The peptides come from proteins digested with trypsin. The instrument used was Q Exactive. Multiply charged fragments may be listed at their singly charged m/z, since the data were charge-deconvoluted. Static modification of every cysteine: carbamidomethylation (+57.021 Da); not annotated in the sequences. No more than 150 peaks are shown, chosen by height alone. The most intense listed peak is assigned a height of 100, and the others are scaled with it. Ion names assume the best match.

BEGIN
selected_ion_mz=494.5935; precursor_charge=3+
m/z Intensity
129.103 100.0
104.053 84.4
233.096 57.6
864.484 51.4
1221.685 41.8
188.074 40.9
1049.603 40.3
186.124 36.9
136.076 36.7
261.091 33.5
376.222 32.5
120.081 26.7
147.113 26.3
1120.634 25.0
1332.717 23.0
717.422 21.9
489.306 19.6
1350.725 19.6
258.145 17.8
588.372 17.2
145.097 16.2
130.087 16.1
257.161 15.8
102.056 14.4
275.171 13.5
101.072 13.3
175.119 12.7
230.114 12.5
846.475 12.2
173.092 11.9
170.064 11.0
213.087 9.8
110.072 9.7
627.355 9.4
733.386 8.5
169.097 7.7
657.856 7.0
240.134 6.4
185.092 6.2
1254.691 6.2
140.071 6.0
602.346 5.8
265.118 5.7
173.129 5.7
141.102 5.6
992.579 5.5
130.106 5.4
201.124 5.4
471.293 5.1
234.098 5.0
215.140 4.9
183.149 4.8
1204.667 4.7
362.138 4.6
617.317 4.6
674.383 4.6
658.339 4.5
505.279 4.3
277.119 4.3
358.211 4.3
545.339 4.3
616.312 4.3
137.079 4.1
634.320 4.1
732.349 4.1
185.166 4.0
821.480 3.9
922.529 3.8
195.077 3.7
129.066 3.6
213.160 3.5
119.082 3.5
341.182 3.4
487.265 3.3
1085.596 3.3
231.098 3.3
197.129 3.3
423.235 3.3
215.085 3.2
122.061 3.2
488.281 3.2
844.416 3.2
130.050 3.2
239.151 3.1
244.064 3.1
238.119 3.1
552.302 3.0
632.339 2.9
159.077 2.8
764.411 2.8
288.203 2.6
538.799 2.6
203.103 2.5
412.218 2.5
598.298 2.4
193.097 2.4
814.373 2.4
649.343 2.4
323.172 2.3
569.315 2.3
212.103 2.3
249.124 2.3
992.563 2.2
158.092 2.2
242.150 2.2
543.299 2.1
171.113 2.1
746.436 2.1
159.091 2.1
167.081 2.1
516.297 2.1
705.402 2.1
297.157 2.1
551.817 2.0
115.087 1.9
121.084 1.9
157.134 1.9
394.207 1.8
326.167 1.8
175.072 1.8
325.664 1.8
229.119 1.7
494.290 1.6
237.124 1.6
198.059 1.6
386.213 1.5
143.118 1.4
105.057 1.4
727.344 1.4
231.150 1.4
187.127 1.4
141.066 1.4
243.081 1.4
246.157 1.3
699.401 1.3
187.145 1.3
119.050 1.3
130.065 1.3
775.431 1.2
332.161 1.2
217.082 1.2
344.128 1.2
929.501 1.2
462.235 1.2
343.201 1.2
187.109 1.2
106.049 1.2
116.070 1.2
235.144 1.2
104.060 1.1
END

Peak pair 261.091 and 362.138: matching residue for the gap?
Here the gap is 101.047, a match for threonine (T) with its residue mass of 101.048.

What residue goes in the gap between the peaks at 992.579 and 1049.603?
The gap amounts to 57.024; the matching residue is glycine (G) at residue mass 57.021.

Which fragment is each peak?
129.103 is y1-H2O, 104.053 is Imm-M, 233.096 is a2, 864.484 is y7, 1221.685 is y11, 1049.603 is y9, 186.124 is internal GK, 261.091 is b2, 376.222 is y3, 120.081 is Imm-F, 147.113 is y1, 1120.634 is y10, 1332.717 is y12-H2O, 717.422 is y6, 489.306 is y4, 1350.725 is y12, 258.145 is y2-NH3, 588.372 is y5, 145.097 is internal TA-CO, 130.087 is y1-NH3, 257.161 is y2-H2O, 102.056 is Imm-E, 275.171 is y2, 101.072 is Imm-Q, 230.114 is internal TQ, 846.475 is y7-H2O, 173.092 is internal TA, 213.087 is internal ET-H2O, 602.346 is y11-H2O²⁺, 992.579 is y8, 201.124 is internal EV-CO, 471.293 is y4-H2O, 234.098 is a2 M+1, 215.140 is internal LT, 1204.667 is y11-NH3, 362.138 is b3, 277.119 is internal FE, 358.211 is y3-H2O, 185.166 is internal VL-CO, 129.066 is internal AG, 213.160 is internal VL, 231.098 is internal ET, 197.129 is internal LT-H2O, 488.281 is y8-NH3²⁺, 552.302 is y10-NH3²⁺, 203.103 is internal ET-CO, 212.103 is internal TQ-H2O, 249.124 is internal FE-CO, 516.297 is y9-H2O²⁺, 551.817 is y10-H2O²⁺, 121.084 is Imm-F M+1, 229.119 is internal EV, 105.057 is Imm-M M+1, 187.127 is internal GK M+1, 243.081 is b2-H2O, 699.401 is y6-H2O, 187.145 is internal LT-CO, 344.128 is b3-H2O, 462.235 is internal GKFE, 343.201 is internal LTQ

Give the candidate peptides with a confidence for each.
METAGKFEVLTQK
Est. probability: 0.99